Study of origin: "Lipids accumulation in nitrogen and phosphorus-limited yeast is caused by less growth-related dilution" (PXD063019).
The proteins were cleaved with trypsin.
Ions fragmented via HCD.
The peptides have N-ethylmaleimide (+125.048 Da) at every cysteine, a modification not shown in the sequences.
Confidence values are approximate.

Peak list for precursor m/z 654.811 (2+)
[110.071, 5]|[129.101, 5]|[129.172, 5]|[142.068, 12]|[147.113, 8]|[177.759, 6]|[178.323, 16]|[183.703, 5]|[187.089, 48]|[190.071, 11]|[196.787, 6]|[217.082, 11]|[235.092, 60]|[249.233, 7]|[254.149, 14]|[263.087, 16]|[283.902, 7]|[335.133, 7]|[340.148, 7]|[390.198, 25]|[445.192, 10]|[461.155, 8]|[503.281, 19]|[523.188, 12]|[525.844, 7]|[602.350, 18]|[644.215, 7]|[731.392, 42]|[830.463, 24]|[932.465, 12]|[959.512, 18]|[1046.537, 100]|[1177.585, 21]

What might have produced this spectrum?
MMSEVEVINEK
Match confidence: near certain, 99%
Competing matches: -

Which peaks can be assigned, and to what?
1046.537 = y9; 235.092 = a2; 731.392 = y6; 390.198 = y3; 830.463 = y7; 1177.585 = y10; 503.281 = y4; 959.512 = y8; 602.350 = y5; 263.087 = b2; 217.082 = internal SE; 445.192 = internal SEVE; 461.155 = b4-H2O; 147.113 = y1; 129.101 = y1-H2O

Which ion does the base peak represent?
m/z 1046.537 = y9; the last 9 residues (SEVEVINEK), charge 1+.

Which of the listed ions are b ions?
b2.

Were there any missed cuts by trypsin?
None present.